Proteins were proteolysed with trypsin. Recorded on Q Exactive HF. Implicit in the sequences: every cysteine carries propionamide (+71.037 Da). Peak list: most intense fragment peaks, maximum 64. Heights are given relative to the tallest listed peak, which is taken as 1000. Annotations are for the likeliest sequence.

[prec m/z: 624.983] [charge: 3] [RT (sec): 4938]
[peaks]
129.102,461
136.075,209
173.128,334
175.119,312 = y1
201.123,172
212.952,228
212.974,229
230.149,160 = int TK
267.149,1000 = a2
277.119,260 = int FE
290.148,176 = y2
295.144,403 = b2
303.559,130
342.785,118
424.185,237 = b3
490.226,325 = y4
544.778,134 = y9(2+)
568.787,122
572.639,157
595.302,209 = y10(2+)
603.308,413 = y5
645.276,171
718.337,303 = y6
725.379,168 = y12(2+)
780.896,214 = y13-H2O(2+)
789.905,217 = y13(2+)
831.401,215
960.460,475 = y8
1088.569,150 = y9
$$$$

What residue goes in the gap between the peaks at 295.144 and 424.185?
The gap equals 129.041 and corresponds to glutamate (E), which has a residue mass of 129.043.

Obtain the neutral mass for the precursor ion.
A neutral mass of 1871.927 Da follows from (m/z − 1.00728) × 3.

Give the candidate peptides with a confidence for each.
FFEFLTKELDLAEDR
Match probability: 99%
Lower-ranked matches: none close

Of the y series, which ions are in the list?
y1, y2, y4, y5, y6, y8, y9, y10, y12 and y13.